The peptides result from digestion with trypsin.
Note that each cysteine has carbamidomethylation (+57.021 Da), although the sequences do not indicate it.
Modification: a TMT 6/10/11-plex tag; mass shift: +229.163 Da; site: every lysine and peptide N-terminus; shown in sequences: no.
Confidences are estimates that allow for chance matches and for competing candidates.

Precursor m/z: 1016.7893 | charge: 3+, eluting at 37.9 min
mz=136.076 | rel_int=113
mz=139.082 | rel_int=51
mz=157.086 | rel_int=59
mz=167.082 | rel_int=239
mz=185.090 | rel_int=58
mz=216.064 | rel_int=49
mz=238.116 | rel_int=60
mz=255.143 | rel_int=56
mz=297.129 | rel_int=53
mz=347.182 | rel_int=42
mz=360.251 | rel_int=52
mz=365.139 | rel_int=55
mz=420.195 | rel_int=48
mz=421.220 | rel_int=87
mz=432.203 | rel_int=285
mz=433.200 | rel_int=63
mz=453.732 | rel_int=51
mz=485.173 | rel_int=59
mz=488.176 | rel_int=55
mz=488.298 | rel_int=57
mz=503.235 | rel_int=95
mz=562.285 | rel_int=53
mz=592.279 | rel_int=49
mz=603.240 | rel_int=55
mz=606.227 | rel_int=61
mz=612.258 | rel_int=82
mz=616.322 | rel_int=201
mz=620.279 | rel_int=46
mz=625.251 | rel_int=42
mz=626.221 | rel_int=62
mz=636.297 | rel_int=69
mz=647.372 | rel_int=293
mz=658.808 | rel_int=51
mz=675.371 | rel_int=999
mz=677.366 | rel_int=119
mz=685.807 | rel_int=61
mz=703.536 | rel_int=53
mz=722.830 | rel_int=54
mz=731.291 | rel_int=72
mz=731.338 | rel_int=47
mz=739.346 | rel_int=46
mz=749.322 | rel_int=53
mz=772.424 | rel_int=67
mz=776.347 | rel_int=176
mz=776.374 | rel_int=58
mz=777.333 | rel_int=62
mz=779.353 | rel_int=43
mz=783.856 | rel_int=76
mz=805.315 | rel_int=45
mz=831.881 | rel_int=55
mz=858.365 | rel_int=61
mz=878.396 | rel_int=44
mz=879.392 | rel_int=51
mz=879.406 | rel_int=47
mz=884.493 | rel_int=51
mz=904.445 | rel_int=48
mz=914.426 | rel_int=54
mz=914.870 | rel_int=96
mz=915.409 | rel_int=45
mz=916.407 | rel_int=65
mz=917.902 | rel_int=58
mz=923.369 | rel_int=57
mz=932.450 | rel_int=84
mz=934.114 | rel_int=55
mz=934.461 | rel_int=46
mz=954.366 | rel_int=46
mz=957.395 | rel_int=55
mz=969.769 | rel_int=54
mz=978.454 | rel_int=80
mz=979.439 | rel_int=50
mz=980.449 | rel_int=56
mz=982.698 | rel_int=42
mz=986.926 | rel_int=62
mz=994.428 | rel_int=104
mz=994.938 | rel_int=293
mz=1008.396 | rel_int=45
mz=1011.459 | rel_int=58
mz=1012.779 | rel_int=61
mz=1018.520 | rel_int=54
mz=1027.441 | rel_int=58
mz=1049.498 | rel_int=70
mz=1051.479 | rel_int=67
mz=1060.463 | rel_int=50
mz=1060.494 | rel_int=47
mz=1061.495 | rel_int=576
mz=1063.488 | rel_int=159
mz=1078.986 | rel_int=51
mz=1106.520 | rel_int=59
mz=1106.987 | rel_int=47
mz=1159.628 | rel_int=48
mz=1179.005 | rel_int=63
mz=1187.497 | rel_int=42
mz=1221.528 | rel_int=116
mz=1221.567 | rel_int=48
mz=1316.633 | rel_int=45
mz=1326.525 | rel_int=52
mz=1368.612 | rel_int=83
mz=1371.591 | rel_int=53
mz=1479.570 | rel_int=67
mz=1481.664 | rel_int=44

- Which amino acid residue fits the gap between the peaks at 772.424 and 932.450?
  Difference 160.026, in line with cysteine (C) with carbamidomethylation (residue mass 160.031).

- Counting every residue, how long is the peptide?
  25 residues long.

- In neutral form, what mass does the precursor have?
  The value is 3047.346 Da, the product of (m/z − 1.00728) and 3.

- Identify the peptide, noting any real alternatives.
  TACIPCEPGTYSNFDGATTCLACPR - 99%

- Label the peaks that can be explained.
  136.076 (imm(Y)); 255.143 (y2-NH3); 432.203 (y3); 503.235 (y4); 562.285 (b3); 616.322 (y5); 647.372 (a4); 675.371 (b4); 772.424 (b5); 776.347 (y6); 858.365 (y15-NH3++); 914.426 (b6-H2O); 932.450 (b6); 978.454 (y8); 994.428 (y18++); 1049.498 (y9); 1061.495 (b7); 1106.520 (y10); 1179.005 (y21-NH3++); 1187.497 (y21++); 1221.528 (y11); 1316.633 (b10); 1368.612 (y12)

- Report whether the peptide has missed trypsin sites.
  Missed sites: 0.